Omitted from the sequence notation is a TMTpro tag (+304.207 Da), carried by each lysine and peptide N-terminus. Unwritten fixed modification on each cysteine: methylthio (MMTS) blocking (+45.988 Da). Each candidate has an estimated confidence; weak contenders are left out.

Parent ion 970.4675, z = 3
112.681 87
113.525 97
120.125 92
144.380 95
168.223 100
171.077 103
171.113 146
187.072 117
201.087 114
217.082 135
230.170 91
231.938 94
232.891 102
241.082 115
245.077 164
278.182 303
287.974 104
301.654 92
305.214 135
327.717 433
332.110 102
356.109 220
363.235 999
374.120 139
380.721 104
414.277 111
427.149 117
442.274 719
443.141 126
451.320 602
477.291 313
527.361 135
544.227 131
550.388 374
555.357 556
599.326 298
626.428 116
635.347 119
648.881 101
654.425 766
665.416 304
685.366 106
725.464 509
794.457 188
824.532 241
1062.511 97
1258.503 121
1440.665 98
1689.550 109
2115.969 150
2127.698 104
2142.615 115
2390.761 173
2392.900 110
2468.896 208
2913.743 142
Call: HLVAVEEDAESEDEEEEDVK (confidence 99%)
Theoretical neutral mass: 2908.3959 Da | Protein: Nucleophosmin (NPM1, P06748) | Location: 115-134 | Neutral mass: 2908.381 Da
Matched peaks: VA internal (171.113); DA internal (187.072); AE internal (201.087); ES internal (217.082); ED internal (245.077); b2++ (278.182); cleaved tag (305.214); b3++ (327.717); SED internal (332.110); EED-H2O internal (356.109); b4++ (363.235); EED internal (374.120); a1+ (414.277); b1+ (442.274); y1+ (451.320); b6++ (477.291); a2+ (527.361); y2+ (550.388); b2+ (555.357); b8++ (599.326); a3+ (626.428); b3+ (654.425); y3+ (665.416); b4+ (725.464); y4+ (794.457); b5+ (824.532); b16+ (2115.969)

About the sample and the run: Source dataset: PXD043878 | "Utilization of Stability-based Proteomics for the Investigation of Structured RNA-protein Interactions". Sample source (organism): Homo sapiens. Conditions of this sample: strain: LNCaP; material: nuclear lysate. Proteins were cut into peptides with trypsin. For these measurements the instrument was Orbitrap Exploris 480 and fragmentation was done by HCD.